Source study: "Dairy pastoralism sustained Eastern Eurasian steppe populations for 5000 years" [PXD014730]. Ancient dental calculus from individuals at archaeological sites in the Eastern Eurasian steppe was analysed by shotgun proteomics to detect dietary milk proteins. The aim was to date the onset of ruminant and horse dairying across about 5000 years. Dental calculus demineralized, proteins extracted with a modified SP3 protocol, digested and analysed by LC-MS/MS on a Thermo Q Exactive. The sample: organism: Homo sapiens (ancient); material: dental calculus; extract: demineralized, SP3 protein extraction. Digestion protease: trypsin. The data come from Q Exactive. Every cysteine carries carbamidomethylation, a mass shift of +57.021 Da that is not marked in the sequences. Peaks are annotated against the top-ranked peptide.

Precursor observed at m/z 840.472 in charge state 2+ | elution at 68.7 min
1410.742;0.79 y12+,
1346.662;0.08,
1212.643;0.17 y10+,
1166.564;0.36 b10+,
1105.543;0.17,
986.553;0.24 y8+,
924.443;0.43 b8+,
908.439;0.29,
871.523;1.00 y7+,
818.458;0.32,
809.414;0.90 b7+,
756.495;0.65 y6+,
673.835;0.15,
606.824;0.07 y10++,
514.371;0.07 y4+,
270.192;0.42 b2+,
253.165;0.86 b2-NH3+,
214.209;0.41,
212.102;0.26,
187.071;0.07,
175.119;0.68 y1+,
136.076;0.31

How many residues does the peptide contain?
14 amino acid residues.

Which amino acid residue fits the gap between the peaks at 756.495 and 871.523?
The spacing of 115.028 matches asparagine (N) with deamidation, whose residue mass is 115.027.

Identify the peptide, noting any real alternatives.
LRPTPEDN[Deamidated]LEIILR
Posterior probability: 99%

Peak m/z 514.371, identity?
m/z 514.371 is labelled y4+, which refers to the last 4 residues (IILR), charge 1+.

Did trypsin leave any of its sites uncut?
There are none.